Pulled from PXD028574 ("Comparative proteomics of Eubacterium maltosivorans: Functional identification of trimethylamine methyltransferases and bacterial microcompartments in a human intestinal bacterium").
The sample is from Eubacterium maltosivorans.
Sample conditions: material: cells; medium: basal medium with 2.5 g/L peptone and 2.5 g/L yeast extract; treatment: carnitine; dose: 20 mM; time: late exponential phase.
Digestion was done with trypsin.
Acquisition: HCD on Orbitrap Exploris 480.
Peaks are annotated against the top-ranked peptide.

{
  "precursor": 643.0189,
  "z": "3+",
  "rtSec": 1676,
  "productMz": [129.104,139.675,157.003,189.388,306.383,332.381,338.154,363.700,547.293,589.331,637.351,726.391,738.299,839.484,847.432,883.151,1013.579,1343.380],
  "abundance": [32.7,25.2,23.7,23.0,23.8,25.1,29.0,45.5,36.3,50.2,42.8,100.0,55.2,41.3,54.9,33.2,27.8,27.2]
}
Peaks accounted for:
363.700 → y6^2+
589.331 → y5
726.391 → y6
847.432 → b7
Likeliest peptide: FISREDVLQIHEATLR [0.90]
Formula: C85H139N25O26; Calculated mass: 1926.0323 Da; Precursor mass error: +1.3 ppm; Backbone bonds with an ion: 3 of 15; Protein match: Trimethylamine methyltransferase (CPZ25_014370, A0A4P9CC87); Species: Eubacterium maltosivorans; Observed mass: 1926.035 Da; Order not fixed by the main ion series: F1-V7, L8-I10, E12-R16